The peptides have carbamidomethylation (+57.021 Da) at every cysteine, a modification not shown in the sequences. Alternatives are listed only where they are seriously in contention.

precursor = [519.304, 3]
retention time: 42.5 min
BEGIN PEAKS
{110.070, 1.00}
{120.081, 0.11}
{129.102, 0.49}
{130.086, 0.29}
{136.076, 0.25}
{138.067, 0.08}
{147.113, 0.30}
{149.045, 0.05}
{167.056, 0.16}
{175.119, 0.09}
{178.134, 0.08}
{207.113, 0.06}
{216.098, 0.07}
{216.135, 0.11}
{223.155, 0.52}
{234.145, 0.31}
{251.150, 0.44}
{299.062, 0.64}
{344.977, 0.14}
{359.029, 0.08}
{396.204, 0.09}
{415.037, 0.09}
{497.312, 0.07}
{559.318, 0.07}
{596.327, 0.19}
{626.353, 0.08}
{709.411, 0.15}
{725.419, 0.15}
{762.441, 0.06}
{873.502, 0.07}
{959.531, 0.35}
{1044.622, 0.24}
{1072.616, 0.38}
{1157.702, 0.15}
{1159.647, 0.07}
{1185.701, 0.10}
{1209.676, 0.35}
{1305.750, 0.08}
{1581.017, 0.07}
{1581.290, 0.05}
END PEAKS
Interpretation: HLYIRPTGLTGLSK
Assignment confidence: strong, 90%
Mods: none | Explained intensity: 54% | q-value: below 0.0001 | Measured neutral mass: 1554.890 Da | Residues the ladder does not order: H1-L2, Y3-R5, P6-G11
Annotation:
  110.070 immonium H
  129.102 y1-H2O
  130.086 y1-NH3
  136.076 immonium Y
  147.113 y1
  216.135 y2-H2O
  223.155 a2
  234.145 y2
  251.150 b2
  396.204 b3-H2O
  762.441 b6-H2O
  873.502 y9
  1209.676 b11
  1305.750 y12

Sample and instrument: Organism: Schistosoma mansoni. The sample: material: esophageal fragment; time: adult, 45 days after mouse infection. The protease here was trypsin.